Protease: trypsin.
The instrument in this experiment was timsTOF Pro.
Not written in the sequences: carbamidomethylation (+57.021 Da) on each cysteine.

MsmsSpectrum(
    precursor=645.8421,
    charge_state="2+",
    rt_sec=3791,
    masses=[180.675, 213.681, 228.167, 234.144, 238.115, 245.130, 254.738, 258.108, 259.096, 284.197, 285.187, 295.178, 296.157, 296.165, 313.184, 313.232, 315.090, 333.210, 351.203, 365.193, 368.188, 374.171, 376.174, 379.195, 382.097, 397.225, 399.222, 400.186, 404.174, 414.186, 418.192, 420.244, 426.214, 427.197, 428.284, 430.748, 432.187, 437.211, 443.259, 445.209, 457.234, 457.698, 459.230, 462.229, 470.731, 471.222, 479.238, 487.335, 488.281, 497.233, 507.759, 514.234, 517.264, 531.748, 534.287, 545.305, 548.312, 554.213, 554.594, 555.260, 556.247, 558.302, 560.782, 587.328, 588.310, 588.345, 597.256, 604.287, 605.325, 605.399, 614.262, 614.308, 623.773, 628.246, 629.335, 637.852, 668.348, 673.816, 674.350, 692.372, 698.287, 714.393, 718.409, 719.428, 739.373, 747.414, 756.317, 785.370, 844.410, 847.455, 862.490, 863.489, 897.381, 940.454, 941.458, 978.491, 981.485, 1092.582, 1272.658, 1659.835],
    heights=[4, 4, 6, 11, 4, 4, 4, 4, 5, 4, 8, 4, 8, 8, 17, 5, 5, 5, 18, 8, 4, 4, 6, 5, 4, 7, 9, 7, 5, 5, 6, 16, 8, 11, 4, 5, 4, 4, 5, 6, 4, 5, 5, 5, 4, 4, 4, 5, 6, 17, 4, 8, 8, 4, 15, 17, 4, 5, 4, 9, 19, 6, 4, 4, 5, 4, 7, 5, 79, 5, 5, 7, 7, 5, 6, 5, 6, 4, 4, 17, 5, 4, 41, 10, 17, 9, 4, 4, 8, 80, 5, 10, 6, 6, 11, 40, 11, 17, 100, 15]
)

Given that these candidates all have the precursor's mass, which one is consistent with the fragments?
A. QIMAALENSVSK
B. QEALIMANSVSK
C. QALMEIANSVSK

Candidate C: QALMEIANSVSK. Matches (b and y ions) = 5 for A, 6 for B and 9 for C.

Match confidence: 0.99
Fragment ions: 847.455 = y8; 605.325 = y6; 718.409 = y7; 978.491 = y9; 556.247 = b5-NH3; 313.184 = b3; 739.373 = b7-H2O; 420.244 = y4; 534.287 = y5; 234.144 = y2; 427.197 = b4-NH3; 555.260 = b5-H2O; 517.264 = y5-NH3; 296.157 = b3-NH3; 426.214 = b4-H2O; 940.454 = b9-H2O; 668.348 = b6-H2O; 445.209 = internal-ALME; 333.210 = y3; 295.178 = b3-H2O; 245.130 = internal-LM; 374.171 = internal-LME